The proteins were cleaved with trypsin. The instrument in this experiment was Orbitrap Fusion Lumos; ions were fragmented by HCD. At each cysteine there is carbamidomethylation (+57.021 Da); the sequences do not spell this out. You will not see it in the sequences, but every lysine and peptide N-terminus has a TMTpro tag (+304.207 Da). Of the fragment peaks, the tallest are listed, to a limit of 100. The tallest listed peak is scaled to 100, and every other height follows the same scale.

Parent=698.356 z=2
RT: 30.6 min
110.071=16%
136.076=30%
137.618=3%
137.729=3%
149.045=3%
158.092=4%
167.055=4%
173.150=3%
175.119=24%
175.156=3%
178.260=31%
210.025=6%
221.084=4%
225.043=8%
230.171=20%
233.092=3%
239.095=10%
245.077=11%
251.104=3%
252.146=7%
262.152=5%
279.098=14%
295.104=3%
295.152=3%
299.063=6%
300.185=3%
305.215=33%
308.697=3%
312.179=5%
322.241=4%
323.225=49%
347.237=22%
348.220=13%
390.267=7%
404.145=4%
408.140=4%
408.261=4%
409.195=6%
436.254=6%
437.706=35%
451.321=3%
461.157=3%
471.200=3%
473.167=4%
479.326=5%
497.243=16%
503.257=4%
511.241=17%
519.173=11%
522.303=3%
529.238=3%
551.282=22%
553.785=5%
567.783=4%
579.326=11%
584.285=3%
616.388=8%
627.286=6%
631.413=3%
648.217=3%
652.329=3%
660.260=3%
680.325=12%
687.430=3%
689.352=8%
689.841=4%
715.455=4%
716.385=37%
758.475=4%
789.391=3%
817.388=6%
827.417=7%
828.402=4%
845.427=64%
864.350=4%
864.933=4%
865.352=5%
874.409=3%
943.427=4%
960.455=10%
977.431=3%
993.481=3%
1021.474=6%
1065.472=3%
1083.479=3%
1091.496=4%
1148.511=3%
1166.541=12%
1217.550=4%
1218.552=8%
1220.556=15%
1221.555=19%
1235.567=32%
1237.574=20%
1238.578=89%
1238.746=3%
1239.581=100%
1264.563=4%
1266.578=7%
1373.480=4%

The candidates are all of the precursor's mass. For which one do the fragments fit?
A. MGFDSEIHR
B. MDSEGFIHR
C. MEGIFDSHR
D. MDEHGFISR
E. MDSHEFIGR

D
Ion types: b and y; matched: 4 for A, 6 for B, 4 for C, 17 for D and 5 for E.

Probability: 99%
Peaks accounted for: 175.119 is y1 | 262.152 is y2 | 522.303 is y4 | 579.326 is y5 | 716.385 is y6 | 845.427 is y7 | 960.455 is y8 | 436.254 is b1 | 551.282 is b2 | 680.325 is b3 | 817.388 is b4 | 409.195 is b4++ | 874.409 is b5 | 437.706 is b5++ | 1021.474 is b6 | 511.241 is b6++ | 567.783 is b7++ | 158.092 is y1-NH3 | 827.417 is y7-H2O | 828.402 is y7-NH3 | 943.427 is y8-NH3 | 408.261 is a1 | 652.329 is a3 | 789.391 is a4 | 993.481 is a6 | 689.352 is prec-H2O++ | 689.841 is prec-NH3++ | 471.200 is internal EHGF | 110.071 is imm H | 305.215 is intact tag